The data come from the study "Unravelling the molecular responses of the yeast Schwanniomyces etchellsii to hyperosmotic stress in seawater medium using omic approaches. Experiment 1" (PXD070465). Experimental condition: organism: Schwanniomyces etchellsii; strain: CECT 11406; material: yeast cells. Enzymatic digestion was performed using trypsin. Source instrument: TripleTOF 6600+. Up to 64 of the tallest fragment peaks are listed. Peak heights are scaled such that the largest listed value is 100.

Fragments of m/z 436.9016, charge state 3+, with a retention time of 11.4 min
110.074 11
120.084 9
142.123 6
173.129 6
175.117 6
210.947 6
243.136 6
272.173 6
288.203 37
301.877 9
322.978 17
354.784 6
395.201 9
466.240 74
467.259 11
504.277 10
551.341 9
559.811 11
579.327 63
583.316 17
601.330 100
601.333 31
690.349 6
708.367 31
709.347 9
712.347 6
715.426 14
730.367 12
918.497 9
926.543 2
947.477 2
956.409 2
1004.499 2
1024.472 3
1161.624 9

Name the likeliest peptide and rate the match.
1. HVTGAIEPTDIR (confident)

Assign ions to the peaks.
175.117 y1 | 288.203 y2 | 504.277 y4 | 601.330 y5 | 730.367 y6 | 395.201 b4 | 466.240 b5 | 579.327 b6 | 708.367 b7 | 583.316 y5-H2O | 243.136 internal-IE | 110.074 imm. H

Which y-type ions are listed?
y1, y2, y4, y5 and y6.

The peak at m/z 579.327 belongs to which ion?
The identity of the m/z 579.327 peak is b6: the first 6 residues (HVTGAI), charge 1+.